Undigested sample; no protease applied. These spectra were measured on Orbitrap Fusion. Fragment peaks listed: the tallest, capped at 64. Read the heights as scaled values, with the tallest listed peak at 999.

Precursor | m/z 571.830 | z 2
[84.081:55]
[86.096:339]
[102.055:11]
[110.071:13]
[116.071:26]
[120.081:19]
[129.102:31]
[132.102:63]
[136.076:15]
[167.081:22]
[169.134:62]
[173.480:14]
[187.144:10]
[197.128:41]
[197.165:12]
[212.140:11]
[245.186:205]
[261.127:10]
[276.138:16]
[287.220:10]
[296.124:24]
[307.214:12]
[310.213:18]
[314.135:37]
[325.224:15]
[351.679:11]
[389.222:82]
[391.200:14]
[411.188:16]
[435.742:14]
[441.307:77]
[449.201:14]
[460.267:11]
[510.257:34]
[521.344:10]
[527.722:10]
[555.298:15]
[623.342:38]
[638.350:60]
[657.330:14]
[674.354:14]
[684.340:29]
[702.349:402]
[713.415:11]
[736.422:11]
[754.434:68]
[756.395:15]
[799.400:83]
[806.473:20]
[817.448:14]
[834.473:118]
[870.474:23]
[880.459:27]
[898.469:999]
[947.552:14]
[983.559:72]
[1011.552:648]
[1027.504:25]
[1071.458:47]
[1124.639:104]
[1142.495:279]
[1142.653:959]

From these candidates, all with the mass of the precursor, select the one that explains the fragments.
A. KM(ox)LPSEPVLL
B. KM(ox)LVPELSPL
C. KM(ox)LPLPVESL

A - KM(ox)LPSEPVLL.

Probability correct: 0.99
Annotated peaks: K-NH3 immonium 84.081; L/I immonium 86.096; E immonium 102.055; y1 132.102; int(PV-CO) 169.134; int(PV) 197.128; b2-CH4SO 212.140; y2 245.186; int(M(ox)L) 261.127; b2 276.138; int(PSE-H2O) 296.124; int(PVL) 310.213; int(PSE) 314.135; b3-CH4SO 325.224; b6++ 351.679; b3 389.222; b7-H2O++ 391.200; int(PSEP) 411.188; y4 441.307; int(PSEPV) 510.257; b5-H2O 555.298; int(PSEPVL) 623.342; b6-CH4SO 638.350; a6 674.354; b6-H2O 684.340; b6 702.349; y7-H2O 736.422; y7 754.434; b7 799.400; b8-CH4SO 834.473; a8 870.474; b8-H2O 880.459; b8 898.469; b9-CH4SO 947.552; a9 983.559; b9 1011.552; parent 1142.653